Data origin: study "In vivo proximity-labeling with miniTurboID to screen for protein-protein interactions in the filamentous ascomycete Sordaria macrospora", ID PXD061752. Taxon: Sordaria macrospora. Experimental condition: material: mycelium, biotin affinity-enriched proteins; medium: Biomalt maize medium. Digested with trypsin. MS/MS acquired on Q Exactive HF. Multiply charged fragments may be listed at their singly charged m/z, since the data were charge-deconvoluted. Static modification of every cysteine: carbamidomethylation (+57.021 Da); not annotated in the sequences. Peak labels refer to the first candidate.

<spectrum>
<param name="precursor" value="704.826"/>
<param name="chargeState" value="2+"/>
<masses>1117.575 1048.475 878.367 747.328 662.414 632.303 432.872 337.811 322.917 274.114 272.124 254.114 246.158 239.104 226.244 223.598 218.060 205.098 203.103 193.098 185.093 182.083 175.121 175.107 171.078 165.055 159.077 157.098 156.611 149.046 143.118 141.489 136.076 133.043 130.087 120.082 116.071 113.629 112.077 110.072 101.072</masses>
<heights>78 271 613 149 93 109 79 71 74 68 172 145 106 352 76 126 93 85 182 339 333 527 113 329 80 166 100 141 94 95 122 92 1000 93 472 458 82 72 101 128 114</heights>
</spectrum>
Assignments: y(1) at 175.121, y(2) at 246.158, y(5) at 632.303, y(6) at 747.328, y(7) at 878.367, y(9) at 1048.475, b(2) at 203.103, b(2)-H2O at 185.093, b(3)-H2O at 272.124, a(2) at 175.107, immonium Q at 101.072
Shortlist:
  TTSAGIMDQEEAR [very high]
Elemental formula: C55H93N17O24S
Calculated mass: 1407.6300 Da
Share of listed intensity explained: 31%
Bond coverage: 7 of 12
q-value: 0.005
Specificity: one end was not made by the enzyme